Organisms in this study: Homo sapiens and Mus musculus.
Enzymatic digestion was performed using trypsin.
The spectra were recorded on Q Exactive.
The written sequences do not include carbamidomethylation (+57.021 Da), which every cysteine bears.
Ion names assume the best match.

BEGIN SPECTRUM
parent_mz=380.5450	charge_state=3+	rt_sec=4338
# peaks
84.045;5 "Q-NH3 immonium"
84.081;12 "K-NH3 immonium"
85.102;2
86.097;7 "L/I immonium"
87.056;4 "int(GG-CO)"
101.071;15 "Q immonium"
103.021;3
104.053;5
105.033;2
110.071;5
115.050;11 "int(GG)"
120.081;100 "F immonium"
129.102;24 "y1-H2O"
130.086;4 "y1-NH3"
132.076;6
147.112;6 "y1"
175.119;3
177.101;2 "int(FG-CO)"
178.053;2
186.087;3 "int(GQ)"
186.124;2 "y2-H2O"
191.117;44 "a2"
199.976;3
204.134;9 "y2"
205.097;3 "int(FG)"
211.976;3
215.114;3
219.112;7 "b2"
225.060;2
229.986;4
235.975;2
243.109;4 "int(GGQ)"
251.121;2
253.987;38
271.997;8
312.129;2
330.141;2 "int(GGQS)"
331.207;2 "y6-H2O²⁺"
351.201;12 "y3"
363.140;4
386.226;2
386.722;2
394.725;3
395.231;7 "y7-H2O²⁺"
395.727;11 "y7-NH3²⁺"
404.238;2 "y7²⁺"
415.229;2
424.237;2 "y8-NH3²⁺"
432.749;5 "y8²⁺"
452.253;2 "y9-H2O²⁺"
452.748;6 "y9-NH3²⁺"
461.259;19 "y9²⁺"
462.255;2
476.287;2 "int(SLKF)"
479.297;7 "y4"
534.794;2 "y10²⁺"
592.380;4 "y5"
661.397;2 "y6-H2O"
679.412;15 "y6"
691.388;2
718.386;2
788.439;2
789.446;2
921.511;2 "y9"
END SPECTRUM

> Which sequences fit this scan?
AFGGQSLKFGK (prob. 99%)

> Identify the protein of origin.
Succinate dehydrogenase [ubiquinone] flavoprotein subunit, mitochondrial (SDHA, P31040, Homo sapiens), residues 172 to 182 (other genes whose proteins hold it: 1).

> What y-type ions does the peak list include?
y1, y2, y3, y4, y5, y6, y7, y8, y9 and y10.

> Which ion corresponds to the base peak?
mz=120.081; ion=F immonium; description=the immonium ion of phenylalanine